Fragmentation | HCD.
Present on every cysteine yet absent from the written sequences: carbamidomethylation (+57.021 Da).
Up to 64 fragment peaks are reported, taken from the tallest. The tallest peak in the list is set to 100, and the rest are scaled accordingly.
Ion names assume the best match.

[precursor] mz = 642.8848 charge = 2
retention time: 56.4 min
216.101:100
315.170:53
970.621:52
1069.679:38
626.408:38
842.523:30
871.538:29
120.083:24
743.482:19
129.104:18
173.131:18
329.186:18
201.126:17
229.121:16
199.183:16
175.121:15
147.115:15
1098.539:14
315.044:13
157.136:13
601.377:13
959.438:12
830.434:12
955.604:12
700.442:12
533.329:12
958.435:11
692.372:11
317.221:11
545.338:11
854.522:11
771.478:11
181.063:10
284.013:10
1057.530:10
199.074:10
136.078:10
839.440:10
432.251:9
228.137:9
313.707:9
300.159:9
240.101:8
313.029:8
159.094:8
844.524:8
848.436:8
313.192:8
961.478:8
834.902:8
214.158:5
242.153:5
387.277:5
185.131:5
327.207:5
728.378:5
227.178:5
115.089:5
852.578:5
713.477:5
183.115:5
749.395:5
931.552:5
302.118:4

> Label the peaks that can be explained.
147.12 [y1 +K] | 317.22 [y3 +GL] | 432.25 [y4 +D] | 545.34 [y5 +L] | 743.48 [y7 +VV] | 871.54 [y8 +Q] | 1069.68 [y10 +VV] | 216.10 [b2 +SQ] | 315.17 [b3 +V] | 129.10 [y1-H2O] | 199.07 [b2-NH3] | 327.21 [internal QVV]

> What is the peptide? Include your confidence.
SQVVQVVLDGLK
Posterior probability: 0.99

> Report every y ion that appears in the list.
y1, y3, y4, y5, y7, y8 and y10.

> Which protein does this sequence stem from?
Importin subunit alpha-4 (KPNA3, O00505), residues 425 to 436.